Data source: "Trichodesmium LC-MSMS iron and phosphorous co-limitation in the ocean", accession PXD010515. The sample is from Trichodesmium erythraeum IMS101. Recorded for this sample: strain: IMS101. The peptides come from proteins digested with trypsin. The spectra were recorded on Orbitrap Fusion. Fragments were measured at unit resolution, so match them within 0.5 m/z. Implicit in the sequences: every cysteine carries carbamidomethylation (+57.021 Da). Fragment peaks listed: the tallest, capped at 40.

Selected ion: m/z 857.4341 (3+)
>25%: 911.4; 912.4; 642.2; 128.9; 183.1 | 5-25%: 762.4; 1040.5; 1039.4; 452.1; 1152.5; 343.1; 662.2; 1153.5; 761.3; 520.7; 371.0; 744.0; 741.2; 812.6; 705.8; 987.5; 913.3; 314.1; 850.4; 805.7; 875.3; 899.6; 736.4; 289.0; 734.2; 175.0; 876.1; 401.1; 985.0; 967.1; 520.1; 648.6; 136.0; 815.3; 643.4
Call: TDPICQYVINDVLKPGDIQPER, very likely
Molecular formula: C112H180N30O37S
Calculated mass: 2569.2846 Da
Precursor error: -1.6 ppm
Intensity explained: 48%
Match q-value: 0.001
Protein's organism: Trichodesmium erythraeum
Order not fixed by the main ion series: T1-P3, I4-C5, Q6-I9, N10-V12, P15-D17, I18-Q19, P20-E21
Peak assignments: 136.0 -> imm Y, 175.0 -> y1, 314.1 -> b3, 401.1 -> y3, 520.1 -> y9 2+, 642.2 -> y5, 643.4 -> y5 13C, 662.2 -> y17 3+, 741.2 -> y13 2+, 911.4 -> y8, 912.4 -> y8 13C, 1039.4 -> y9, 1152.5 -> y10, 1153.5 -> y10 13C